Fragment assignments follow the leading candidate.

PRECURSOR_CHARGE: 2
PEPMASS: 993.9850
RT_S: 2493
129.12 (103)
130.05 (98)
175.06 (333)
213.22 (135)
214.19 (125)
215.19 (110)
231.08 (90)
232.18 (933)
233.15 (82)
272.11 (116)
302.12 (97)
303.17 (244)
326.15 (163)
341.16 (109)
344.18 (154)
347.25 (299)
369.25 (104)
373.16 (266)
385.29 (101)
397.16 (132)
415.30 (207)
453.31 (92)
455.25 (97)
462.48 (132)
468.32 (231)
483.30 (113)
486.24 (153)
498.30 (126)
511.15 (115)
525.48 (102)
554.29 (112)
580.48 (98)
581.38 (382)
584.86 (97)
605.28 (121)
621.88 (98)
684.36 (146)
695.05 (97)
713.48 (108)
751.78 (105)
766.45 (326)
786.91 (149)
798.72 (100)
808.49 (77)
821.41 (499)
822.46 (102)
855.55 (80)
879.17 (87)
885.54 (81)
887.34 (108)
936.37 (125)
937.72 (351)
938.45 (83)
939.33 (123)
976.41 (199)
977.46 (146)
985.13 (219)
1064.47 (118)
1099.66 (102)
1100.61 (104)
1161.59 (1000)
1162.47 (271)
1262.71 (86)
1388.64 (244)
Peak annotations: 1161.59 = y11 | 232.18 = y2 | 821.41 = y7 | 581.38 = b6-H2O or y11++ | 175.06 = y1 | 1162.47 = y11 isotope | 1388.64 = y14 | 468.32 = b5-H2O | 985.13 = p-H2O++ | 415.30 = b4 | 326.15 = b3-H2O | 344.18 = b3 | 486.24 = b5 | 786.91 = y16++ | 684.36 = y6 | 397.16 = b4-H2O | 498.30 = y4 | 936.37 = y8 | 1064.47 = y10 | 713.48 = b8 | 695.05 = y14++ | 231.08 = b2 | 879.17 = y18++ | 808.49 = b9-H2O
Leading candidate: ETIAALGGLPGADHGEHEGR
Confidence: 99%
Other possibilities: none in contention
Mods: none | Molecular formula: C83H131N27O30 | Calculated mass: 1985.9555 Da | Error: -0.0 ppm | Explained intensity: 53% | Backbone bonds with an ion: 14 of 19 | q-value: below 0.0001 | Neutral mass: 1985.955 Da

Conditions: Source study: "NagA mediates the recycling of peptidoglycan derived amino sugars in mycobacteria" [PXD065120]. The sample was sourced from Mycolicibacterium smegmatis. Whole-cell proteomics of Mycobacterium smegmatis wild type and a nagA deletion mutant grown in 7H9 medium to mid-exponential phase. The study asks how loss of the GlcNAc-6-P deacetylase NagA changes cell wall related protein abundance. Conditions of this sample: material: whole cells; medium: Middlebrook 7H9; time: mid-exponential phase (OD600 0.8); genotype: nagA deletion mutant. The digesting enzyme was trypsin. Acquisition was done on Orbitrap Fusion. Fragment masses are of low resolution, good to about 0.5 m/z.